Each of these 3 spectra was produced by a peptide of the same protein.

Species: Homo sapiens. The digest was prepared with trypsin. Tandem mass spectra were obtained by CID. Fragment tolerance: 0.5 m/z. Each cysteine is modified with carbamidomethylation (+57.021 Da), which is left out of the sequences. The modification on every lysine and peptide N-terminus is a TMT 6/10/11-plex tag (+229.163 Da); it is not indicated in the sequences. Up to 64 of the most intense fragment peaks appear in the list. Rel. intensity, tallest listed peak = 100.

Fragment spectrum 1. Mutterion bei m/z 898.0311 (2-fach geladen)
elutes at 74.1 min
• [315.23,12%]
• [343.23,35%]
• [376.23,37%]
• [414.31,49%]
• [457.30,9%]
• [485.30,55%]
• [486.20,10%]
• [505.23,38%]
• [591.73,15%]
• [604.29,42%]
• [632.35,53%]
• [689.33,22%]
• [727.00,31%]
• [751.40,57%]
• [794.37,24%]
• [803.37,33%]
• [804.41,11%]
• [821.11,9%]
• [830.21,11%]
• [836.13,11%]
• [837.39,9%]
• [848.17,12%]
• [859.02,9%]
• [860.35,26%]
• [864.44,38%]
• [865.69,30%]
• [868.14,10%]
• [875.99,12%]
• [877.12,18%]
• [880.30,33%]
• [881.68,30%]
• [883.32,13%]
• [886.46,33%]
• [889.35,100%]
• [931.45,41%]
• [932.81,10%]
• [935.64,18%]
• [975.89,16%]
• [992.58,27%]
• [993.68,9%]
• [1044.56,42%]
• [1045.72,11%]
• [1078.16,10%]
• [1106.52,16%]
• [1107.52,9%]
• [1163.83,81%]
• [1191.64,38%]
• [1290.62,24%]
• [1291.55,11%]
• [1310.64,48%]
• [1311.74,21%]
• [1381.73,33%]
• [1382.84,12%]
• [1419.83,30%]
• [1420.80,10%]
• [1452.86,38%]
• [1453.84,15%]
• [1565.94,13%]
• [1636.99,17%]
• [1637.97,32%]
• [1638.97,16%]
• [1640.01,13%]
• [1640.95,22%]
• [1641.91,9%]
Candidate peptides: {"LAAFGNGALFVEK": "secure, 99%"}
Fragment ions:
a1	315.23
b1	343.23
y1	376.23
b2	414.31
a3	457.30
b3	485.30
b3 M+1	486.20
y2	505.23
y3	604.29
b4	632.35
b5	689.33
y12^2+	727.00
y4	751.40
b6	803.37
b6 M+1	804.41
b7	860.35
y5	864.44
parent-H2O^2+	889.35
b8	931.45
y6	935.64
y7	992.58
y7 M+1	993.68
b9	1044.56
b9 M+1	1045.72
y8	1106.52
y8 M+1	1107.52
b10	1191.64
b11	1290.62
b11 M+1	1291.55
y10	1310.64
y10 M+1	1311.74
y11	1381.73
y11 M+1	1382.84
b12	1419.83
b12 M+1	1420.80
y12	1452.86
y12 M+1	1453.84

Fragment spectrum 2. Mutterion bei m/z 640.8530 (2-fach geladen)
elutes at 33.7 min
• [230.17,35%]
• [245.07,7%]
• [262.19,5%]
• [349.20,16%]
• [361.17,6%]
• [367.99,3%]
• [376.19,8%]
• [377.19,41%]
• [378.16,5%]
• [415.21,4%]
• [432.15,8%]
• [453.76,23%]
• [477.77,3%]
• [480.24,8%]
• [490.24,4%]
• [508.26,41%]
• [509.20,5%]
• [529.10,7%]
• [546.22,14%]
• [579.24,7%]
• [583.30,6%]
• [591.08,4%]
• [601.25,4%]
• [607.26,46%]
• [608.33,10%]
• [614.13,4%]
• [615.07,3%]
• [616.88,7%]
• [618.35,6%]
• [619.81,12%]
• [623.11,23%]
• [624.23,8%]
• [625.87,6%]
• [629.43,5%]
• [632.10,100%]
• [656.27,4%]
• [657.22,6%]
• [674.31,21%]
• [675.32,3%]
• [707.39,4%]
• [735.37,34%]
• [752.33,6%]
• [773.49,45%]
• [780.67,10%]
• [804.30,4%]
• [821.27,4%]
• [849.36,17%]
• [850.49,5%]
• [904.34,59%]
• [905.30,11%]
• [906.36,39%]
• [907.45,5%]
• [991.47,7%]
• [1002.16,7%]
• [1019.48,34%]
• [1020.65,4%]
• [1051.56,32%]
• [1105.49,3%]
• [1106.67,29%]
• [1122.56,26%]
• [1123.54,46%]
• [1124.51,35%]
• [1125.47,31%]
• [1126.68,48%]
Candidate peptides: {"FMVQNGLSR": "secure, 99%"}
Fragment ions:
y2-NH3	245.07
y2	262.19
a1	349.20
b1	377.19
b1 M+1	378.16
y4-NH3	415.21
y4	432.15
a2	480.24
b2-H2O	490.24
b2	508.26
b2 M+1	509.20
y5	546.22
a3	579.24
b3	607.26
b3 M+1	608.33
parent-H2O^2+	632.10
y6-H2O	656.27
y6-NH3	657.22
y6	674.31
y6 M+1	675.32
a4	707.39
b4	735.37
y7	773.49
b5	849.36
b5 M+1	850.49
y8	904.34
y8 M+1	905.30
b6	906.36
b6 M+1	907.45
a7	991.47
b7	1019.48
b7 M+1	1020.65
b8	1106.67

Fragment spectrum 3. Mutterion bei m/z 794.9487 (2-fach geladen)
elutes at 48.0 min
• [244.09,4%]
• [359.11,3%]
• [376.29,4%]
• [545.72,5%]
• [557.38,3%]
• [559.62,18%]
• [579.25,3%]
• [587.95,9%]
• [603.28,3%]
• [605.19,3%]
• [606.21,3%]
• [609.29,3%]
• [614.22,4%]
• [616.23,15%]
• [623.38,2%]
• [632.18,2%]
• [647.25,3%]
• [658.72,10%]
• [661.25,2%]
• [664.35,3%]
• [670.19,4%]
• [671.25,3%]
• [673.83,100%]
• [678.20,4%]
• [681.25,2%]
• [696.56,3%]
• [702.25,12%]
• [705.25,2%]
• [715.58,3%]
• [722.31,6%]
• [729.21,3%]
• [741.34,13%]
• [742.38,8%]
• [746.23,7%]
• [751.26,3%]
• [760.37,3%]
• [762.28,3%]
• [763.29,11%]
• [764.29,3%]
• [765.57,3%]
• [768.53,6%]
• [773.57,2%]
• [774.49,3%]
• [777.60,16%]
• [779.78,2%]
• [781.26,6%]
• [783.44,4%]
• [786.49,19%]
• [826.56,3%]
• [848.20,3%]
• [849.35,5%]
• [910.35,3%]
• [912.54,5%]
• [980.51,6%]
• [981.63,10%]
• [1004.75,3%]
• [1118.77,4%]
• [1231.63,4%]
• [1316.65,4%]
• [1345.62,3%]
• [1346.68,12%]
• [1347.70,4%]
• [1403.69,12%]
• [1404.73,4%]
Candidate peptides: {"VVEIAPAAHLDPQ": "secure, 98%"}
Fragment ions:
y2	244.09
y3	359.11
y7^2+	376.29
b3	557.38
b9^2+	559.62
y5	609.29
b10^2+	616.23
b11^2+	673.83
b5	741.34
b5 M+1	742.38
y7	751.26
b8	980.51
b11	1345.62

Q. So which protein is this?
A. Pyruvate carboxylase, mitochondrial (PC, P11498).

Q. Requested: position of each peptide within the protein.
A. LAAFGNGALFVEK (225-237), VVEIAPAAHLDPQ (274-286), FMVQNGLSR (920-928).

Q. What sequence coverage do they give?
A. 3% of the protein: 35 of 1178 residues.